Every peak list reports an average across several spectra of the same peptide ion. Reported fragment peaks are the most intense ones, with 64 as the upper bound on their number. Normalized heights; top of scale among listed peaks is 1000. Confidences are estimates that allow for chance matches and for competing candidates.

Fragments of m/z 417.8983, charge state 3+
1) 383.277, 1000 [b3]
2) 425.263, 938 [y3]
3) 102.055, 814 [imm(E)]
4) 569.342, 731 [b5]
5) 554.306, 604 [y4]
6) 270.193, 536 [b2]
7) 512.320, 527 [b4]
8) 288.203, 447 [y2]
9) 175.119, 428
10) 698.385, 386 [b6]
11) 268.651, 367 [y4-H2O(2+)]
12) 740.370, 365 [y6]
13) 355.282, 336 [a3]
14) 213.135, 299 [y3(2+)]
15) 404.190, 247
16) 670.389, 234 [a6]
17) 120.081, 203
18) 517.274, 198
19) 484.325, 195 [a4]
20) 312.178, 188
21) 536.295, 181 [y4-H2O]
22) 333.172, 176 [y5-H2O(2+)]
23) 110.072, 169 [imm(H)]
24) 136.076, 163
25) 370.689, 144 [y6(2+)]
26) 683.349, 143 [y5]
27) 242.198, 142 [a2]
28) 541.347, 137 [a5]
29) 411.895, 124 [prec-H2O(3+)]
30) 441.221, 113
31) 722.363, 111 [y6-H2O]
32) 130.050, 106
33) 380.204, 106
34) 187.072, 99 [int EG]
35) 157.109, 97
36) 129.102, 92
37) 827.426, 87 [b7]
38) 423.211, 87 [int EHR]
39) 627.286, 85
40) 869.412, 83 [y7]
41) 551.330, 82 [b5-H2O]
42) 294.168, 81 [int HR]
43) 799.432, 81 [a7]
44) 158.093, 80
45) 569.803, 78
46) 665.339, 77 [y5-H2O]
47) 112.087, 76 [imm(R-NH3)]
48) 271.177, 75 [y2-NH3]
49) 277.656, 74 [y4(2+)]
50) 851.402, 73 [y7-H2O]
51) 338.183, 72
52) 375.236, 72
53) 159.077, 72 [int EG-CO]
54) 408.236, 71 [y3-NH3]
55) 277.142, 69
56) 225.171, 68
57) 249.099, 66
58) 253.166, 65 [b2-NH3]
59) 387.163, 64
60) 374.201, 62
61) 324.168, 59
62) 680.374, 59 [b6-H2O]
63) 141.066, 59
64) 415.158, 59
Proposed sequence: RLLEGEEHRL (prob. 99%)
Calculated mass: 1250.6731 Da
Intensity explained: 78%
Bond coverage: 7 of 9
Order not shown by the fragments: R1-L2, R9-L10

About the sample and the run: Origin (species): Homo sapiens. These are HCD spectra.